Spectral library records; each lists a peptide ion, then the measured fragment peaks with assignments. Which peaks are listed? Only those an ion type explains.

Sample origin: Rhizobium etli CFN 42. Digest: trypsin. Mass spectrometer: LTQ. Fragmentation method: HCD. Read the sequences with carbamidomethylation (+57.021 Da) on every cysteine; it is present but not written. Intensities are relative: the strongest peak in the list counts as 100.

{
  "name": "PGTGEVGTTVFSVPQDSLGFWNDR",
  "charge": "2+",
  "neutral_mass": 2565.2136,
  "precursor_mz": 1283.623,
  "ms2": {"175.120": [19, "y1"], "256.131": [4, "b3"], "313.152": [4, "b4"], "404.191": [3, "y3"], "414.200": [4, "a5"], "424.185": [9, "b5-18"], "442.195": [23, "b5"], "513.269": [9, "a6"], "523.253": [5, "b6-18"], "541.264": [15, "b6"], "590.276": [8, "y4"], "681.323": [8, "b8-18"], "699.334": [4, "b8"], "782.370": [10, "b9-18"], "794.361": [12, "y6"], "800.383": [7, "b9"], "881.440": [12, "b10-18"], "899.450": [7, "b10"], "994.478": [26, "y8"], "1046.524": [5, "b11"], "1109.501": [4, "y9"], "1115.542": [8, "b12-18"], "1133.553": [4, "b12"], "1214.610": [13, "b13-18"], "1232.618": [4, "b13"], "1317.594": [6, "y11-17"], "1334.616": [100, "y11"], "1433.688": [9, "y12"], "1667.789": [18, "y14"], "1766.857": [6, "y15"], "1767.865": [7, "y15 13C"], "1867.910": [4, "y16"]}
}
Confidence: near certain, 99%

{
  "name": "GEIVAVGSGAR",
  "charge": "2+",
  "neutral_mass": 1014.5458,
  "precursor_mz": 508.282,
  "ms2": {"158.093": [3, "y1-17"], "159.077": [7, "a2"], "175.120": [17, "y1"], "187.072": [17, "b2"], "246.158": [3, "y2"], "272.162": [5, "a3"], "284.198": [3, "internal-IVA"], "300.157": [31, "b3"], "303.179": [3, "y3"], "371.230": [3, "a4"], "390.212": [5, "y4"], "399.226": [6, "b4"], "442.268": [3, "a5"], "447.233": [46, "y5"], "470.264": [6, "b5"], "546.302": [55, "y6"], "617.339": [100, "y7"], "716.408": [53, "y8"], "829.494": [8, "y9"]}
}
Confidence: near certain, 99%

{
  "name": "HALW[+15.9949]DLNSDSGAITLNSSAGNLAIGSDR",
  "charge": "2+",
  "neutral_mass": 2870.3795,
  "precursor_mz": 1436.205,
  "ms2": {"110.072": [32, "H immonium"], "175.120": [48, "y1"], "181.109": [29, "a2"], "209.104": [100, "b2"], "304.178": [66, "b3-18"], "322.189": [40, "b3"], "434.202": [78, "y4"], "524.264": [28, "b4"], "547.286": [39, "y5"], "618.324": [39, "y6"], "621.281": [16, "b5-18"], "639.292": [65, "b5"], "724.382": [16, "a6"], "731.405": [20, "y7"], "752.376": [32, "b6"], "866.421": [30, "b7"], "902.474": [41, "y9"], "953.452": [11, "b8"], "973.513": [23, "y10"], "1060.543": [31, "y11"], "1068.479": [43, "b9"], "1147.576": [45, "y12"], "1155.508": [14, "b10"], "1261.620": [60, "y13"], "1283.570": [29, "b12"], "1374.705": [38, "y14"], "1396.655": [32, "b13"], "1427.196": [25, "precursor-18^2"], "1427.696": [57, "precursor-17^2"], "1475.751": [75, "y15"], "1588.837": [24, "y16"], "1716.899": [14, "y18"], "1803.928": [27, "y19"]}
}
Confidence: very likely, 90%

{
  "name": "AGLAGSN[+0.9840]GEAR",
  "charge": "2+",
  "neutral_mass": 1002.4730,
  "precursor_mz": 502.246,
  "ms2": {"129.067": [3, "b2"], "143.119": [4, "internal-GL-28"], "157.134": [4, "internal-LA-28"], "171.114": [3, "internal-GL"], "175.120": [5, "y1"], "185.129": [5, "internal-LA"], "214.156": [2, "a3"], "216.099": [11, "internal-AGS"], "242.151": [44, "b3"], "246.157": [10, "y2"], "285.194": [9, "a4"], "299.173": [2, "internal-GLAG"], "308.640": [4, "y6-18^2"], "313.189": [8, "b4"], "317.645": [3, "y6^2"], "329.184": [2, "internal-LAGS"], "337.151": [2, "y7-18^2"], "342.215": [5, "a5"], "370.211": [2, "b5"], "372.669": [5, "y8-18^2"], "381.674": [2, "y8^2"], "429.212": [1, "y9-18^2"], "432.222": [20, "y4"], "438.217": [3, "y9^2"], "439.233": [1, "b6-18"], "457.723": [2, "y10-18^2"], "493.241": [4, "precursor-18^2"], "529.239": [3, "y5-18"], "530.221": [2, "y5-17"], "547.250": [27, "y5"], "634.282": [22, "y6"], "673.293": [6, "y7-18"], "691.304": [100, "y7"], "744.330": [5, "y8-18"], "762.341": [78, "y8"], "875.426": [3, "y9"], "932.450": [2, "y10"]}
}
Confidence: near certain, 99%

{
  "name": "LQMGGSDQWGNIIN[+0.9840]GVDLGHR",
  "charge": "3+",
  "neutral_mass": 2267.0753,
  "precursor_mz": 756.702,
  "ms2": {"159.093": [13, "W immonium"], "175.120": [21, "y1"], "225.125": [12, "b2-17"], "242.151": [51, "b2"], "358.153": [4, "internal-WGN"], "369.201": [9, "y3"], "373.192": [4, "b3"], "434.720": [6, "y8^2"], "482.289": [30, "y4"], "491.262": [6, "y9^2"], "597.314": [12, "y5"], "696.385": [5, "y6"], "753.404": [33, "y7"], "817.356": [8, "b8"], "851.408": [6, "y8-17"], "868.431": [100, "y8"], "948.457": [6, "y18^2"], "948.958": [8, "y18^2 13C"], "981.516": [69, "y9"], "1005.469": [5, "y19-17^2"], "1013.978": [15, "y19^2"], "1060.452": [4, "b10"], "1094.599": [9, "y10"], "1157.478": [7, "b11-17"], "1174.497": [13, "b11"], "1208.642": [7, "y11"], "1265.666": [17, "y12"], "1287.583": [6, "b12"], "1451.747": [6, "y13"]}
}
Confidence: near certain, 99%